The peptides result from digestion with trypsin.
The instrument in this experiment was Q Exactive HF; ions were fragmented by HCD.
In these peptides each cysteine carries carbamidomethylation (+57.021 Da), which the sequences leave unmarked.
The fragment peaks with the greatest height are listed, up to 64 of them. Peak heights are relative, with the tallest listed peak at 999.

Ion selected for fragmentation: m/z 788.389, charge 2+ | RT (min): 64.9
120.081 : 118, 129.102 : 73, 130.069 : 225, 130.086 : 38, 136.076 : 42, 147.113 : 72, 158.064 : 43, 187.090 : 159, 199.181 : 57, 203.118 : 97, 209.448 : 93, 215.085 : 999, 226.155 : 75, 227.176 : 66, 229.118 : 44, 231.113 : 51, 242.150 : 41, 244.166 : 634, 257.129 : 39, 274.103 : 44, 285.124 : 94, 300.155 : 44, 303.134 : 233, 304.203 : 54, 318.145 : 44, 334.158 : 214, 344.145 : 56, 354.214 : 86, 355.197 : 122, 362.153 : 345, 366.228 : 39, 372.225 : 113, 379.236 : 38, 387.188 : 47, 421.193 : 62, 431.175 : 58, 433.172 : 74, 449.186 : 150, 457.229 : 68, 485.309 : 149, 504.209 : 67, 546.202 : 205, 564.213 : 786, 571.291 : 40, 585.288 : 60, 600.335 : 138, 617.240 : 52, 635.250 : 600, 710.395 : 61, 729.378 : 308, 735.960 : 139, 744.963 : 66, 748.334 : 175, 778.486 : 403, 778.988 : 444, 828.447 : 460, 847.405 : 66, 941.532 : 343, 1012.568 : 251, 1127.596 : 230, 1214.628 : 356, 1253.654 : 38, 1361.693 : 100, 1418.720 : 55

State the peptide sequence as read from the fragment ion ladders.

The precursor's neutral mass is 1574.763 Da, given m/z 788.389 and charge 2+.

The y-ion series, read from the C-terminus, with a start of 19.018 (water plus a proton):
y1 147.113: +128.095 = K
y2 244.166: +97.053 = P
y3 372.225: +128.059 = Q
y4 485.309: +113.084 = L/I
y5 600.335: +115.026 = D
y6 729.378: +129.043 = E
y7 828.447: +99.069 = V
y8 941.532: +113.085 = L/I
y9 1012.568: +71.036 = A
y10 1127.596: +115.028 = D
y11 1214.628: +87.032 = S
y12 1361.693: +147.065 = F
y13 1418.720: +57.027 = G
From the final y ion to the full peptide (MH+): 157.05 = M with the terminal +26.02

The b series is read from the N-terminus and starts from a proton (1.007):
b1 158.064: +157.057 = M with the terminal +26.02
b2 215.085: +57.021 = G
b3 362.153: +147.068 = F
b4 449.186: +87.033 = S
b5 564.213: +115.027 = D
b6 635.250: +71.037 = A
b7 748.334: +113.084 = L/I
b8 847.405: +99.071 = V

The peptide that matches is [Delta:H(2)C(2)]-MGFSDALVEDLQPK, with a calculated mass of 1574.765 Da. These steps cannot tell L from I.

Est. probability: 85%
Peak identities: y1 at 147.11; y2 at 244.17; y3 at 372.23; y4 at 485.31; y5 at 600.34; y6 at 729.38; y7 at 828.45; y8 at 941.53; y9 at 1012.57; y10 at 1127.60; y11 at 1214.63; y12 at 1361.69; y13 at 1418.72; b1 at 158.06; b2 at 215.09; b3 at 362.15; b4 at 449.19; b5 at 564.21; b6 at 635.25; b7 at 748.33; b8 at 847.41; y1-H2O at 129.10; y1-NH3 at 130.09; y2-H2O at 226.16; y3-H2O at 354.21; y3-NH3 at 355.20; b3-H2O at 344.15; b4-H2O at 431.18; b5-H2O at 546.20; b6-H2O at 617.24; a1 at 130.07; a2 at 187.09; a3 at 334.16; a4 at 421.19; int VE at 229.12; int LQ at 242.15; int SDA at 274.10; int DAL at 300.16; int SDAL at 387.19; int LVED at 457.23; F immonium at 120.08